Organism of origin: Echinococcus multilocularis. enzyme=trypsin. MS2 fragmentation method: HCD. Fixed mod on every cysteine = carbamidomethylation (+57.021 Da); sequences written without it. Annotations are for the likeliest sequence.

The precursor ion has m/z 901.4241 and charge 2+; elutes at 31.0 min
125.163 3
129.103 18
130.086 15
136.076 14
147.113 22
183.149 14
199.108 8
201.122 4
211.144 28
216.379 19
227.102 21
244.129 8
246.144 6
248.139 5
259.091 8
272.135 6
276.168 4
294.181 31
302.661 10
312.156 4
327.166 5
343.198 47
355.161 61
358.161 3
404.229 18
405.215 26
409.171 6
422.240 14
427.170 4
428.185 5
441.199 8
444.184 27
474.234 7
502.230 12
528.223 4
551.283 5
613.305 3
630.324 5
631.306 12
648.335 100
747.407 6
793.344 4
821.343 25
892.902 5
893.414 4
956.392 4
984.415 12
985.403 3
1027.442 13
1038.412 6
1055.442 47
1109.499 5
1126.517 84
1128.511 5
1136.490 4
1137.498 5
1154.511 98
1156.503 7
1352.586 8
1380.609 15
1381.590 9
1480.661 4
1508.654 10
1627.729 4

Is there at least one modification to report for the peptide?
No, there is none to report.

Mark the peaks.
| m/z | ion |
|---|---|
| 147.11 | y1 |
| 294.18 | y2 |
| 422.24 | y3 |
| 551.28 | y4 |
| 648.34 | y5 |
| 747.41 | y6 |
| 272.14 | b2 |
| 444.18 | b4 |
| 821.34 | b7 |
| 984.42 | b8 |
| 1055.44 | b9 |
| 528.22 | b9++ |
| 1154.51 | b10 |
| 1380.61 | b12 |
| 1508.65 | b13 |
| 129.10 | y1-H2O |
| 130.09 | y1-NH3 |
| 404.23 | y3-H2O |
| 405.22 | y3-NH3 |
| 630.32 | y5-H2O |
| 631.31 | y5-NH3 |
| 1627.73 | y14-H2O |
| 1038.41 | b9-NH3 |
| 793.34 | a7 |
| 1027.44 | a9 |
| 1126.52 | a10 |
| 199.11 | internal PE-CO |
| 227.10 | internal PE |
| 355.16 | internal PEQ |
| 502.23 | internal PEQF |
| 136.08 | Y immonium |

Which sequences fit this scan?
RDGDFTEYAVPEQFK
Reliability: near certain

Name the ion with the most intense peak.
Ion: y5. m/z: 648.335. Corresponds to the last 5 residues (PEQFK), charge 1+.

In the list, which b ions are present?
b2, b4, b7, b8, b9, b10, b12 and b13.

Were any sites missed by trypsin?
Yes, 1; the enzyme did not cut after R1.

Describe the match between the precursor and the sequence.
The error is +1.0 ppm, given a calculated m/z of 901.4232.